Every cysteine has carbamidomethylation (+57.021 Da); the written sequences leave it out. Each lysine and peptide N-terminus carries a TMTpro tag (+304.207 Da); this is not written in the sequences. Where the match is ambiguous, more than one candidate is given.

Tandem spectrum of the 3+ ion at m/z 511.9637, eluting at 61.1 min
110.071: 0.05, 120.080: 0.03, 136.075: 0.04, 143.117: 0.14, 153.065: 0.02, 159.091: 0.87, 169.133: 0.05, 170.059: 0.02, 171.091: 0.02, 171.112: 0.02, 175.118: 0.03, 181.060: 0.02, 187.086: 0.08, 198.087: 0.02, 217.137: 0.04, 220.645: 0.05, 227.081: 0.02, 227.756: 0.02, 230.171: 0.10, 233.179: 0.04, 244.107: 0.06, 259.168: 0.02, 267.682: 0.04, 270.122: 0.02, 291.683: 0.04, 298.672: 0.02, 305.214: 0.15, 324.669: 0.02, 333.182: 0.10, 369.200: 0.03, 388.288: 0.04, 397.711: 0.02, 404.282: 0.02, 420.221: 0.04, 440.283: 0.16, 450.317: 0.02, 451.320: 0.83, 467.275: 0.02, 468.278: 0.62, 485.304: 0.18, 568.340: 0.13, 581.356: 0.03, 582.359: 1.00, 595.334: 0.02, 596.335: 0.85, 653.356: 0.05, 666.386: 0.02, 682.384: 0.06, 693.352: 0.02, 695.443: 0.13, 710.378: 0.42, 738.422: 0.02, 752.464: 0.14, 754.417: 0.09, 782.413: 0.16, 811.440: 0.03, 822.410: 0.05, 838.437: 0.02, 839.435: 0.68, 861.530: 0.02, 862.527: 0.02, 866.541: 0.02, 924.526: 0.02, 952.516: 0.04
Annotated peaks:
ion	m/z
y(1) +K	451.320
y(2) +M	582.359
y(2)(2+)	291.683
y(3) +I	695.443
y(4) +G	752.464
b(1) +Y	468.278
b(2) +Q	596.335
b(3) +W	782.413
b(4) +G	839.435
b(5) +I	952.516
b(4)-NH3	822.410
a(1)	440.283
a(2)	568.340
a(3)	754.417
a(4)	811.440
a(5)	924.526
int. GI-CO	143.117
int. GI	171.112
int. WG	244.107
imm(Y)	136.075
imm(W)	159.091
tag ion	305.214
Interpretation: YQWGIMK (confidence 0.99)
Precursor mass error: +1.4 ppm | Intensity explained: 76% | Cleavages seen: 6 of 6 | Protein's organism: Homo sapiens | Observed mass: 1532.869 Da

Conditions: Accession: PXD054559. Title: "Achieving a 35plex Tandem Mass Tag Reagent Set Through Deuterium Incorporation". Taxonomy: Homo sapiens. Sample conditions: material: cells. Digest: trypsin. Peptide fragmentation: HCD.